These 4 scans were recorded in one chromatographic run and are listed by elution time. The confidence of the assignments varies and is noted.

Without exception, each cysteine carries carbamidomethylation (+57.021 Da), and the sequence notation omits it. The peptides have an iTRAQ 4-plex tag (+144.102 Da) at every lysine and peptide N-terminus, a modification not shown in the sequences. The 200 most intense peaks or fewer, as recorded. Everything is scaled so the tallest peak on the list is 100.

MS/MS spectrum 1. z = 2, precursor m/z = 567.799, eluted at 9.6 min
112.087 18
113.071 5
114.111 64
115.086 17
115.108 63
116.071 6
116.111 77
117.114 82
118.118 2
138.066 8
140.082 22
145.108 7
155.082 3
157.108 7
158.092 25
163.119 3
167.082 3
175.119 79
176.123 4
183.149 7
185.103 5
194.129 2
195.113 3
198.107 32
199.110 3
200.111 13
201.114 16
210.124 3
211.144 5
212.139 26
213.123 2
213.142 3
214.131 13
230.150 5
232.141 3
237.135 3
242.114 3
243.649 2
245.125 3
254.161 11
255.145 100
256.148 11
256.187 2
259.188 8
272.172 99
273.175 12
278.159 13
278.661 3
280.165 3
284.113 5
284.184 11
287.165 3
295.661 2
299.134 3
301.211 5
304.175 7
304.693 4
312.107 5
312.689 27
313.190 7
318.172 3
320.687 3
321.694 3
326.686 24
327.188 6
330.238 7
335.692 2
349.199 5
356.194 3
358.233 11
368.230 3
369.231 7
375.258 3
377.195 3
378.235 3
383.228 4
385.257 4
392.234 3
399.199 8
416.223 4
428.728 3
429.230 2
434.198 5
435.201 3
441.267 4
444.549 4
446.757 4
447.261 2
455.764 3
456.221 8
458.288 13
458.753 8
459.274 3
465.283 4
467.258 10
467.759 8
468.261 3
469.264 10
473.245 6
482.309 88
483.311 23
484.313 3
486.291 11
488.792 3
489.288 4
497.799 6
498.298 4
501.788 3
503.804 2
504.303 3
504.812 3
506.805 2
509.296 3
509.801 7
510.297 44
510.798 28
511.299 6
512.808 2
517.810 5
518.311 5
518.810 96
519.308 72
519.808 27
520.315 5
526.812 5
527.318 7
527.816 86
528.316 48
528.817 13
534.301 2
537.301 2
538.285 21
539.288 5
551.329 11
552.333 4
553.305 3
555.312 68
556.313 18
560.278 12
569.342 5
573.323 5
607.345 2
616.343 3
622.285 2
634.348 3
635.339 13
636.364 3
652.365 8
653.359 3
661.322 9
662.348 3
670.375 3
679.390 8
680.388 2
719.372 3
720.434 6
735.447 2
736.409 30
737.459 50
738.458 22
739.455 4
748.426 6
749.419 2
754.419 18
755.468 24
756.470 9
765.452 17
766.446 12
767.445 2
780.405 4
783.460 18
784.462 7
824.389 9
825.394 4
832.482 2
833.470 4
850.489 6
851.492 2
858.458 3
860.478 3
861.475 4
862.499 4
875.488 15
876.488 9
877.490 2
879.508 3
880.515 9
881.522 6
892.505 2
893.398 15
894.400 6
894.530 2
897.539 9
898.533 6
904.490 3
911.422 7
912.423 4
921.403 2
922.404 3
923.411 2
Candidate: no reliable match
Measured neutral mass: 1133.583 Da

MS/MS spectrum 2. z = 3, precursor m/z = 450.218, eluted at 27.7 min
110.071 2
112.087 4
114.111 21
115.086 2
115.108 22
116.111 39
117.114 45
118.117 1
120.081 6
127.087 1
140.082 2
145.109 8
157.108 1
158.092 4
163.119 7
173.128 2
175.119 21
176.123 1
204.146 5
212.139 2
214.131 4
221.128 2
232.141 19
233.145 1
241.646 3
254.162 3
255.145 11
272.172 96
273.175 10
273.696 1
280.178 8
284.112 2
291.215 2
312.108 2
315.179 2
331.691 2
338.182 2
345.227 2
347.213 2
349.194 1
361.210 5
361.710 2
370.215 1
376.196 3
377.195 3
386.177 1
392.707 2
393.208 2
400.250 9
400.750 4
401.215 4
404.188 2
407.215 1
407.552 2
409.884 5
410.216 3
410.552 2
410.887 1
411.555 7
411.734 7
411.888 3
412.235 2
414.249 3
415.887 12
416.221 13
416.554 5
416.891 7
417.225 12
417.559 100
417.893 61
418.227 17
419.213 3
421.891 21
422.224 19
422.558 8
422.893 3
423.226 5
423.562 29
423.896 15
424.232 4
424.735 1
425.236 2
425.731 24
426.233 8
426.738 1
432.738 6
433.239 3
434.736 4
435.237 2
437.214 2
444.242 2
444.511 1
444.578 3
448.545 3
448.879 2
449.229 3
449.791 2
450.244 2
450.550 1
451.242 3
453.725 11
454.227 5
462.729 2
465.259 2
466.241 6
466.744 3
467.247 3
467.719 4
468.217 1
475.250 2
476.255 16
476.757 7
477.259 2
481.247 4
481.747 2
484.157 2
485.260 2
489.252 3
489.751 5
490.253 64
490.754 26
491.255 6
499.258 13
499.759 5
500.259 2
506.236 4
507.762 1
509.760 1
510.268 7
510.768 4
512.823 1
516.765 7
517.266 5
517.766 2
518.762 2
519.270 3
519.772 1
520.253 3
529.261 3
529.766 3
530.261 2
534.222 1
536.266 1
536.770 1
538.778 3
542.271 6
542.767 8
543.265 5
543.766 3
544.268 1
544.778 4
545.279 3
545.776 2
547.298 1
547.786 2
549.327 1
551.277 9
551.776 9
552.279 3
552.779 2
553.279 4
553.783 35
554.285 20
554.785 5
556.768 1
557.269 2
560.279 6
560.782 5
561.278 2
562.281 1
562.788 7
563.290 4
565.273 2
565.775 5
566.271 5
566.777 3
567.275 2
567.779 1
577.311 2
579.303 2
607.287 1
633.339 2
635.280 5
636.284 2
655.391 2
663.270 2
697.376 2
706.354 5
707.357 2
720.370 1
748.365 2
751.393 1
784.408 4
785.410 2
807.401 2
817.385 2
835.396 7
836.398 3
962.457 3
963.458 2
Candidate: unassigned
Measured neutral mass: 1347.632 Da

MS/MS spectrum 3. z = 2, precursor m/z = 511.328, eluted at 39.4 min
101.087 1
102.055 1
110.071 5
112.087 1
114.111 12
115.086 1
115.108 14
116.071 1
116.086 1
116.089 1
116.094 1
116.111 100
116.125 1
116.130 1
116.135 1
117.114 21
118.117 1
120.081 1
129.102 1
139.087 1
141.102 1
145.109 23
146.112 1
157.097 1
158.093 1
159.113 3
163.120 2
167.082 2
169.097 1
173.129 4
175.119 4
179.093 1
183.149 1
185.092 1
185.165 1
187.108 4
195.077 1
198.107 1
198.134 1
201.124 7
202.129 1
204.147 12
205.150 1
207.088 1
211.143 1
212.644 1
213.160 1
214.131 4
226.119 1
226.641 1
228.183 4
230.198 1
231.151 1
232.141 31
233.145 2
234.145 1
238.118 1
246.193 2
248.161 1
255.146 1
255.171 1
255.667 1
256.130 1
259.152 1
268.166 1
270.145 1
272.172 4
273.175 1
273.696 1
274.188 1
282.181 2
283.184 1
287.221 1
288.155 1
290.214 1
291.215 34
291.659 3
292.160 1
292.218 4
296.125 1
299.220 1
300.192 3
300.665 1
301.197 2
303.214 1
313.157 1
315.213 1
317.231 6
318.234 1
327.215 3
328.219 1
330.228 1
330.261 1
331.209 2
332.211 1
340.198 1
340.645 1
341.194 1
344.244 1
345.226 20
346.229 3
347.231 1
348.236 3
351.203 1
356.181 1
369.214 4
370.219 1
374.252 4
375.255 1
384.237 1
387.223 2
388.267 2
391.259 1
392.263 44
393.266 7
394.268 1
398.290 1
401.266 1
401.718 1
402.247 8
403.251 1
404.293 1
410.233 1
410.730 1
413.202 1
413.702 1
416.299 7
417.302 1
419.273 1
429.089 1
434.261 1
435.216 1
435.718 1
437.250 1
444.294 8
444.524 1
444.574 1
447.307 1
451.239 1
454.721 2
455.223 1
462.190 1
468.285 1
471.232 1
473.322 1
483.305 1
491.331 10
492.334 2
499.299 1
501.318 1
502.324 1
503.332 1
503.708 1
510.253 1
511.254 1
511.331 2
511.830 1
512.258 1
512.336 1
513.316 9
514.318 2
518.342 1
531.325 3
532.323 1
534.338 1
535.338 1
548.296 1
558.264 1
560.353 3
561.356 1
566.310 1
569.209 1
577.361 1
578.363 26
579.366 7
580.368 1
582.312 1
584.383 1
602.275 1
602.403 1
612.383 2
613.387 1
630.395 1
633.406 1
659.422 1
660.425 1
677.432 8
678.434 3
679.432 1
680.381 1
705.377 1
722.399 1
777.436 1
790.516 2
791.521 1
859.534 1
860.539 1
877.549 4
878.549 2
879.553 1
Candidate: SLVSVTK
How sure: 0.95
Modified residues: only the fixed ones
Formula: C40[13C]6H84N10[15N]2O13
Theoretical neutral mass: 1020.6423 Da
Intensity explained: 80%
Measured neutral mass: 1020.641 Da
Identified fragments: 114.11 [tag reporter]; 115.11 [tag reporter]; 116.11 [tag reporter]; 117.11 [tag reporter]; 118.12 [tag reporter+i]; 145.11 [tag ion]; 146.11 [tag ion+i]; 159.11 [int(VS-CO)]; 169.10 [int(VS-H2O)]; 173.13 [int(VT-CO)]; 185.17 [int(LV-CO)]; 187.11 [int(VS)]; 201.12 [int(VT)]; 202.13 [int(VT)+i]; 204.15 [a1]; 205.15 [a1+i]; 213.16 [int(LV)]; 232.14 [b1]; 233.15 [b1+i]; 234.15 [b1+2i]; 270.15 [int(SVT-H2O)]; 274.19 [y1-NH3]; 282.18 [int(LVS-H2O)]; 283.18 [int(LVS-H2O)+i]; 288.16 [int(SVT)]; 291.22 [y1]; 292.22 [y1+i]; 300.19 [int(LVS)]; 301.20 [int(LVS)+i]; 317.23 [a2]; 318.23 [a2+i]; 327.22 [b2-H2O]; 328.22 [b2-H2O+i]; 345.23 [b2]; 346.23 [b2+i]; 347.23 [b2+2i]; 374.25 [y2-H2O]; 375.26 [y2-H2O+i]; 387.22 [int(VSVT)]; 392.26 [y2]; 393.27 [y2+i]; 394.27 [y2+2i]; 416.30 [a3]; 417.30 [a3+i]; 444.29 [b3]; 473.32 [y3-H2O]; 491.33 [y3]; 492.33 [y3+i]; 503.33 [a4]; 511.33 [prec(2+)]; 511.83 [prec(2+)+i]; 512.34 [prec(2+)+2i]; 513.32 [b4-H2O]; 514.32 [b4-H2O+i]; 531.33 [b4]; 532.32 [b4+i]; 560.35 [y4-H2O]; 561.36 [y4-H2O+i]; 578.36 [y4]; 579.37 [y4+i]; 580.37 [y4+2i]; 602.40 [a5]; 612.38 [b5-H2O]; 613.39 [b5-H2O+i]; 630.40 [b5]; 659.42 [y5-H2O]; 660.43 [y5-H2O+i]; 677.43 [y5]; 678.43 [y5+i]; 679.43 [y5+2i]; 790.52 [y6]; 791.52 [y6+i]

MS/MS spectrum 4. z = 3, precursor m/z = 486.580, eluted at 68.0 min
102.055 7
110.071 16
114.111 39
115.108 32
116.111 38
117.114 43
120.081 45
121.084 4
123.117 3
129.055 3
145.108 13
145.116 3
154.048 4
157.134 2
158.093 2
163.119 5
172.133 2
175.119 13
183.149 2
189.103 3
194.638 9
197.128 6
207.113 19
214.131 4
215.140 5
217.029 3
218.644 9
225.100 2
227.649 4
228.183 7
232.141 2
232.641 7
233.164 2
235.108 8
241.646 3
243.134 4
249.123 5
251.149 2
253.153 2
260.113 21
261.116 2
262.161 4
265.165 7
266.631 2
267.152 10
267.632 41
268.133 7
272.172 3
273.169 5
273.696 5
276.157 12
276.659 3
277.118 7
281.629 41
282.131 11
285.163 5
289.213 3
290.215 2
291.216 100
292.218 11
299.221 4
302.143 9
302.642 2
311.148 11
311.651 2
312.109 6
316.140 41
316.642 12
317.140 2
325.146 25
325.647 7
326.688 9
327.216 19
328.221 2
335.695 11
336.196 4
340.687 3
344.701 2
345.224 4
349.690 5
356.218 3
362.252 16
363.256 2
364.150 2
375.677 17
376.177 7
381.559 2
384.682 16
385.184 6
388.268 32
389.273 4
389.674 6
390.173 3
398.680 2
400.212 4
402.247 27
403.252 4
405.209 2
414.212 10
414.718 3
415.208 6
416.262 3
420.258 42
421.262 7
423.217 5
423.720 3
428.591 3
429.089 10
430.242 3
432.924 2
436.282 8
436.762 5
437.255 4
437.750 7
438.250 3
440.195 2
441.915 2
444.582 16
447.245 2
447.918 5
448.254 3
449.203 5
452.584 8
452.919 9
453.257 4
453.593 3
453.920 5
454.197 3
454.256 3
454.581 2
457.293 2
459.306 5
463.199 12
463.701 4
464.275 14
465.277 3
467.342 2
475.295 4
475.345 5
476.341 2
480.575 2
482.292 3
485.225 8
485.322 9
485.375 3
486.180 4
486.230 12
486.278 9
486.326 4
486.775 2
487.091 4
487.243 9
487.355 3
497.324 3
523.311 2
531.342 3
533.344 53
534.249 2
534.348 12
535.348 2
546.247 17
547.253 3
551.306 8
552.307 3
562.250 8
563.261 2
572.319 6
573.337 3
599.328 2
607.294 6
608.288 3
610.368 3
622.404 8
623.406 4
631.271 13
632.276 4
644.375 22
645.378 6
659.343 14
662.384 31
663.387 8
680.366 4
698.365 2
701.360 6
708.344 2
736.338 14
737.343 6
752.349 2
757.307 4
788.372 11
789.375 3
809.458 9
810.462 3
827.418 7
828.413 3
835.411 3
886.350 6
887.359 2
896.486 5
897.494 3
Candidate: S[Phospho]IHSFELEK
How sure: 0.98
Modified residues: phosphorylation on S1
Formula: C57[13C]6H101N14[15N]2O21P
Theoretical neutral mass: 1456.7207 Da
Intensity explained: 55%
Measured neutral mass: 1456.718 Da
Identified fragments: 102.06 [imm(E)]; 110.07 [imm(H)]; 114.11 [tag reporter]; 115.11 [tag reporter]; 116.11 [tag reporter]; 117.11 [tag reporter]; 120.08 [imm(F)]; 121.08 [imm(F)+i]; 145.11 [tag ion]; 207.11 [int(SF-CO)]; 215.14 [int(EL-CO)]; 225.10 [int(HS)]; 232.64 [b3-H3PO4(2+)]; 235.11 [int(SF)]; 243.13 [int(EL)]; 249.12 [int(FE-CO)]; 251.15 [int(IH)]; 276.16 [b4-H3PO4(2+)]; 276.66 [b4-H3PO4(2+)+i]; 277.12 [int(FE)]; 281.63 [b3(2+)]; 282.13 [b3(2+)+i]; 291.22 [y1]; 292.22 [y1+i]; 312.11 [b1]; 316.14 [b4-H2O(2+)]; 316.64 [b4-H2O(2+)+i]; 317.14 [b4-H2O(2+)+2i]; 325.15 [b4(2+)]; 325.65 [b4(2+)+i]; 327.22 [b2-H3PO4]; 328.22 [b2-H3PO4+i]; 349.69 [b5-H3PO4(2+)]; 364.15 [int(SFE)]; 389.67 [b5-H2O(2+)]; 390.17 [b5-H2O(2+)+i]; 398.68 [b5(2+)]; 402.25 [y2-H2O]; 403.25 [y2-H2O+i]; 414.21 [b6-H3PO4(2+)]; 414.72 [b6-H3PO4(2+)+i]; 420.26 [y2]; 421.26 [y2+i]; 454.20 [b6-H2O(2+)]; 463.20 [b6(2+)]; 463.70 [b6(2+)+i]; 464.28 [b3-H3PO4]; 465.28 [b3-H3PO4+i]; 480.58 [prec-H2O(3+)]; 533.34 [y3]; 534.35 [y3+i]; 535.35 [y3+2i]; 551.31 [b4-H3PO4]; 552.31 [b4-H3PO4+i]; 562.25 [b3]; 563.26 [b3+i]; 631.27 [b4-H2O]; 632.28 [b4-H2O+i]; 644.38 [y4-H2O]; 645.38 [y4-H2O+i]; 662.38 [y4]; 663.39 [y4+i]; 809.46 [y5]; 810.46 [y5+i]; 827.42 [b6-H3PO4]; 828.41 [b6-H3PO4+i]; 896.49 [y6]; 897.49 [y6+i]

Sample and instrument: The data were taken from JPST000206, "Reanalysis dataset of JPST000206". Sample organism: Homo sapiens. Conditions of this sample: strain: HCT116; material: cells; extract: IMAC phosphopeptide enrichment; itraq mix: metastatic clone (116, 117) and non-metastatic parent clone (114, 115). The enzyme used for digestion was trypsin. The instrument used was LTQ Orbitrap Velos.